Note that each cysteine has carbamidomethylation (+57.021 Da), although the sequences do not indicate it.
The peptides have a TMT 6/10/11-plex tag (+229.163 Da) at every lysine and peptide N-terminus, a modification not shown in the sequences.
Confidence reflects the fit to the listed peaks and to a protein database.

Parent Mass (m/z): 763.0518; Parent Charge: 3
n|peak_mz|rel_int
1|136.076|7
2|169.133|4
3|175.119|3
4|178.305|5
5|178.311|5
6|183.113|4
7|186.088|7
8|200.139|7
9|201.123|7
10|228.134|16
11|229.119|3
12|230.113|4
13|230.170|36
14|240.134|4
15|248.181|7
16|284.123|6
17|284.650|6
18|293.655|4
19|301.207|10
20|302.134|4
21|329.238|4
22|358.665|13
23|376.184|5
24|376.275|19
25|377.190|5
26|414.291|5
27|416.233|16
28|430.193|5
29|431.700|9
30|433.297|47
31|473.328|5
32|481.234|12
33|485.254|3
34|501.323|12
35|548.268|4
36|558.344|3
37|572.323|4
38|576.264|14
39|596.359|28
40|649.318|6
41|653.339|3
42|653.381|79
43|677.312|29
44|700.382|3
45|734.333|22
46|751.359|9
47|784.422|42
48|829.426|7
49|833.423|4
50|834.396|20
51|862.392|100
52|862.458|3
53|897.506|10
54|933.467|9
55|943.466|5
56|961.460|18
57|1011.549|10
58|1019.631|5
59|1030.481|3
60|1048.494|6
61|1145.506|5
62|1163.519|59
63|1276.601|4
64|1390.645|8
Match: ADCTGQVSDINLMGYGK
Assignment confidence: 99%
PTMs: only the fixed ones | Formula: C91[13C]8H161N23[15N]2O32S2 | Theoretical neutral mass: 2286.1390 Da | Error: -2.4 ppm | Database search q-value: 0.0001 | Observed mass: 2286.134 Da
Annotated peaks: 136.076: immonium Y, 186.088: int GQ, 200.139: int QV-CO, 201.123: int DI-CO, 228.134: int QV, 229.119: int DI, 230.170: cleaved tag, 284.123: int VSD-H2O, 301.207: b1, 302.134: int VSD, 376.275: y1, 416.233: b2, 430.193: int QVSD, 433.297: y2, 548.268: a3, 576.264: b3, 596.359: y3, 649.318: a4, 653.381: y4, 677.312: b4, 734.333: b5, 784.422: y5, 834.396: a6, 862.392: b6, 897.506: y6, 933.467: a7, 961.460: b7, 1011.549: y7, 1030.481: b8-H2O, 1048.494: b8, 1145.506: b9-H2O, 1163.519: b9, 1276.601: b10, 1390.645: b11

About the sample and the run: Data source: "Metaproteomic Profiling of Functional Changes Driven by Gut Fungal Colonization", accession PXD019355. Sample: Mus musculus. Experimental condition: material: jejunal tissue. Digestion was done with trypsin. Mass spectrometer Orbitrap Fusion Lumos, fragmentation HCD.